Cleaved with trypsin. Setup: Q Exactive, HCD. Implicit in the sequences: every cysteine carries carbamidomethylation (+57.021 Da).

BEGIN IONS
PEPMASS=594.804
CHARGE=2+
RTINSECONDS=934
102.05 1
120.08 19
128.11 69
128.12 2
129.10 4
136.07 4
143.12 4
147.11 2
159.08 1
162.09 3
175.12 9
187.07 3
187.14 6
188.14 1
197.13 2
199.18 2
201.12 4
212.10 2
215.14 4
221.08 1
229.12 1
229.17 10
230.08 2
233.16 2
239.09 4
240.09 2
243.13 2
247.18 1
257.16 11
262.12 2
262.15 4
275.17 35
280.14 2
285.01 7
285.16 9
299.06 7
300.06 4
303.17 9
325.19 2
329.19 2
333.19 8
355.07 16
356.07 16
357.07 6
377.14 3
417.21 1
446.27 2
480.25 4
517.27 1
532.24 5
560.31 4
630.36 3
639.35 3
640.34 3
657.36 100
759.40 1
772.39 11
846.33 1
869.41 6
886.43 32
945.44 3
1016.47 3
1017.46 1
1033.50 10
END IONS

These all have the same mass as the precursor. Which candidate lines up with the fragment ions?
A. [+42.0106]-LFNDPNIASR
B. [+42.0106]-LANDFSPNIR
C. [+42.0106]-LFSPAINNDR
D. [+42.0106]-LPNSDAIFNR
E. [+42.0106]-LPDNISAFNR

Answer A: [+42.0106]-LFNDPNIASR. Series b and y, matched ions: 13 for A, 3 for B, 5 for C, 3 for D and 3 for E.

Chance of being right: 0.85
Fragment ions: 175.12 is y1, 262.15 is y2, 333.19 is y3, 446.27 is y4, 560.31 is y5, 657.36 is y6, 329.19 is y6²⁺, 772.39 is y7, 886.43 is y8, 1033.50 is y9, 303.17 is b2, 417.21 is b3, 532.24 is b4, 639.35 is y6-H2O, 640.34 is y6-NH3, 869.41 is y8-NH3, 1016.47 is y9-NH3, 285.16 is b2-H2O, 128.11 is a1, 275.17 is a2, 159.08 is internal AS, 212.10 is internal PN, 230.08 is internal ND, 262.12 is internal FN, 325.19 is internal PNI, 377.14 is internal FND, 120.08 is imm. F